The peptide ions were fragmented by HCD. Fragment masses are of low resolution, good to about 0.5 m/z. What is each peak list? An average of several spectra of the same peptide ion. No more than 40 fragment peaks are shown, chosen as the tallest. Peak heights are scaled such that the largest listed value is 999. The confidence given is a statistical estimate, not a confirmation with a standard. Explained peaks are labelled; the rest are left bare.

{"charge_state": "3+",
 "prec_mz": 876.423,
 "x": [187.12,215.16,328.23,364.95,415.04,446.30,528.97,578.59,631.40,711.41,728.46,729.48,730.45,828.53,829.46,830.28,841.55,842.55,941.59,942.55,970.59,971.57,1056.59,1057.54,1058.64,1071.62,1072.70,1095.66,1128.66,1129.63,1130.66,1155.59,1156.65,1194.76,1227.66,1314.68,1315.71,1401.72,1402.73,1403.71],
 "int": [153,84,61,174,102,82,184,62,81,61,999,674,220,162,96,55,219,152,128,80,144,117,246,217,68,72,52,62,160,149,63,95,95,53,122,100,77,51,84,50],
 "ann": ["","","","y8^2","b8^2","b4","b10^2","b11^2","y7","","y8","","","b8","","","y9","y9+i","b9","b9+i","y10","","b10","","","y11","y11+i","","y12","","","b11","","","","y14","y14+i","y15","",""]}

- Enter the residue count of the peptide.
  A total of 27 residues.

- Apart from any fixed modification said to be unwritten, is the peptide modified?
  No.

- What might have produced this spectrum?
  SSRDPGEVIDVASGEGTELPGGSTGPR
How sure: 99%

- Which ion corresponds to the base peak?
  The peak at m/z 728.46 is the ion y8, which here means the last 8 residues (PGGSTGPR), charge 1+.

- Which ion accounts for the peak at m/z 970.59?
  At m/z 970.59 the ion is y10, which denotes the last 10 residues (ELPGGSTGPR), charge 1+.

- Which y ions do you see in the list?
  y7, y8, y9, y10, y11, y12, y14 and y15.